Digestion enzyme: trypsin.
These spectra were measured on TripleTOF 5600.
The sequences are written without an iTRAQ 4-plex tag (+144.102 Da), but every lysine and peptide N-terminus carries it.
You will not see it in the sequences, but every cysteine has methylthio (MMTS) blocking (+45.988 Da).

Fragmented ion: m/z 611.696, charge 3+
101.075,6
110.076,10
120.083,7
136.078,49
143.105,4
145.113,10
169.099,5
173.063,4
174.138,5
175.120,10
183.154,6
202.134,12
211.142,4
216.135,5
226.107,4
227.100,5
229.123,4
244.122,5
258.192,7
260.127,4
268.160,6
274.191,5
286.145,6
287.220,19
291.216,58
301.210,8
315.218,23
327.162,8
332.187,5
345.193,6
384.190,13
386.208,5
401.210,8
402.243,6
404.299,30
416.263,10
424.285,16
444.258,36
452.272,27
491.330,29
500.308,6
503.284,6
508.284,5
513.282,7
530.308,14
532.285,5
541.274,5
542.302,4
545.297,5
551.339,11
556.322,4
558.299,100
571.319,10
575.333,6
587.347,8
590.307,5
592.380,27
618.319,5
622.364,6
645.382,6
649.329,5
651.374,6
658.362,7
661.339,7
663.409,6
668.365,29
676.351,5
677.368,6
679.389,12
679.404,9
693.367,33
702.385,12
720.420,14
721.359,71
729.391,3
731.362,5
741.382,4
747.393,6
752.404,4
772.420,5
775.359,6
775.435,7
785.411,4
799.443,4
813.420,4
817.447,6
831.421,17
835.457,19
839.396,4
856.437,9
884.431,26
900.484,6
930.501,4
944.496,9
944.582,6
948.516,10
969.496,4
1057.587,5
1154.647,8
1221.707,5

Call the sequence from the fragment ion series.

Neutral precursor mass: 1832.066 Da, from m/z 611.696 at charge 3+.

y-ion ladder, read starting at the C-terminus, from H2O plus a proton (19.018):
y1 175.120: +156.102 = R
y3 401.210: +226.090 = perhaps E + P (order unknown)
y5 571.319: +170.109 = perhaps A + V, or G + L/I (order unknown)
y6 668.365: +97.046 = P
y7 831.421: +163.056 = Y
y9 1057.587: +226.166 = a mass that would fit L/I + L/I
y10 1154.647: +97.060 = P
Final y -> MH+: 678.43 = a gap, left open

b ladder (N-terminus first), start = proton (1.007):
b1 202.134: +201.127 = G with the terminal +144.10
b2 315.218: +113.084 = L/I
b3 452.272: +137.054 = H
b4 551.339: +99.067 = V
b5 679.404: +128.065 = Q

Result: GLHVQP[226.166 Da]YP[170.109 Da][226.090 Da]R, incomplete where a mass is shown. Read L as L or I.

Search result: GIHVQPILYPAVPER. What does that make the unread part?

IL weighs 226.168, for the gap of 226.166.
AV weighs 170.106, for the gap of 170.109.
PE weighs 226.095, for the gap of 226.090.
The peptide's calculated mass is 1832.043 Da.

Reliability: 0.90
Fragment ions: 136.078 is imm Y | 174.138 is a1 | 175.120 is y1 | 202.134 is b1 | 286.145 is y2-H2O | 287.220 is a2 | 315.218 is b2 | 384.190 is y3-NH3 | 401.210 is y3 | 424.285 is a3 | 452.272 is b3 | 551.339 is b4 | 571.319 is y5 | 668.365 is y6 | 679.404 is b5 | 813.420 is y7-H2O | 831.421 is y7 | 1057.587 is y9 | 1154.647 is y10